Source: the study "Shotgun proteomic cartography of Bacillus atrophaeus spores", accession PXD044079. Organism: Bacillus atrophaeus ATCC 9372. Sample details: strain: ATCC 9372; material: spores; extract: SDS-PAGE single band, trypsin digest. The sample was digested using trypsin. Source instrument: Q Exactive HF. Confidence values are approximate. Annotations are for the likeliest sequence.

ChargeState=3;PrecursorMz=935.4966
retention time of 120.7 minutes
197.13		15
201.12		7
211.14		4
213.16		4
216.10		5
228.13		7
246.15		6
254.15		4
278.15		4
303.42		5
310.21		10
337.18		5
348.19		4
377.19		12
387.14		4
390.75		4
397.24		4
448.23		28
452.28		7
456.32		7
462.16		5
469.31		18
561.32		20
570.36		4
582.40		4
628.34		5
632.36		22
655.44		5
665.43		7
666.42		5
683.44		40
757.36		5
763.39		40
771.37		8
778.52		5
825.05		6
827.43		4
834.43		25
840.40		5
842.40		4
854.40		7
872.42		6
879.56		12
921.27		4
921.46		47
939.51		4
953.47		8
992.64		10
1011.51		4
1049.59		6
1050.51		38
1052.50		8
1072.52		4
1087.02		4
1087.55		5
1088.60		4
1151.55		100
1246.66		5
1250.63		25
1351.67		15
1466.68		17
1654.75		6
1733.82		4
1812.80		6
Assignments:
mz,ion
1151.55,y11+
921.46,y9+
683.44,b6+
763.39,y7+
1050.51,y10+
448.23,y4+
834.43,y8+
1250.63,y12+
632.36,y6+
561.32,y5+
469.31,LKLN internal
1466.68,y14+
197.13,b2-H2O+
1351.67,y13+
879.56,b8+
377.19,y3+
992.64,b9+
310.21,IPV internal
1052.50,y21-H2O++
854.40,y17-H2O++
228.13,LN internal
201.12,IS internal
456.32,b4+
665.43,b6-H2O+
1654.75,y16+
1812.80,y18+
246.15,y2+
655.44,a6+
216.10,SAG internal
666.42,b6-NH3+
397.24,PVIS internal
213.16,VI internal
390.75,b7++
570.36,b5+
211.14,IP internal
Matches:
1) TLKLNIPVISAGMDTVTESAMAIAMAR, high, 99%
Theoretical neutral mass: 2803.4646 Da; Precursor mass error: +1.2 ppm; Share of listed intensity explained: 81%; Bonds covered: 20 of 26; Protein's organism: Bacillus atrophaeus; Measured neutral mass: 2803.468 Da; Order not fixed by the main ion series: T1-L4, S10-A11, G12-M13, A26-R27